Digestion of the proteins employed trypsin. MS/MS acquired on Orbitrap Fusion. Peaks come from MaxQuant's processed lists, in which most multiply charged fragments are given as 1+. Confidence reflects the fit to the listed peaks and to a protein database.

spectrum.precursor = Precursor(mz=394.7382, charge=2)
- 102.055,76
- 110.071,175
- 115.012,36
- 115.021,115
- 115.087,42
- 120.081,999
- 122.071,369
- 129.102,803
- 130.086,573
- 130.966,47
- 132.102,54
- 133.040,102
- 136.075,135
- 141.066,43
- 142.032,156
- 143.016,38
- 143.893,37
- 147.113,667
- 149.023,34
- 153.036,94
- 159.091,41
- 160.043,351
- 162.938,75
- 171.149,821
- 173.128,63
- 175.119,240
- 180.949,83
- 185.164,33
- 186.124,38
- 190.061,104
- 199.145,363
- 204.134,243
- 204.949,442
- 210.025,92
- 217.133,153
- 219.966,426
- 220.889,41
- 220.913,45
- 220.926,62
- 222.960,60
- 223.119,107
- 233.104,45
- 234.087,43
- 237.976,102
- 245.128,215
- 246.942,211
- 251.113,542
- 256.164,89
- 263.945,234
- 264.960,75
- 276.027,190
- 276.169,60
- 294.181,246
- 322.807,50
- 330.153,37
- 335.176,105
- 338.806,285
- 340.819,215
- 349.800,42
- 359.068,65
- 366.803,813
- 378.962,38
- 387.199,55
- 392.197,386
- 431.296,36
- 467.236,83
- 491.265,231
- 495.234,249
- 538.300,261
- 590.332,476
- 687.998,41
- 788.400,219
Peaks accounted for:
y1 +K	147.113
y2 +G	204.134
y3 +M	335.176
y4 +G	392.197
y5 +V	491.265
y6 +V	590.332
b2 +VV	199.145
y1-18	129.102
y1-17	130.086
y2-18	186.124
a2	171.149
internal VVG	256.164
ID: VVVVGMGK (0.99)
Calculated mass: 787.4626 Da
Explained intensity: 34%
Cleavages seen: 6 of 7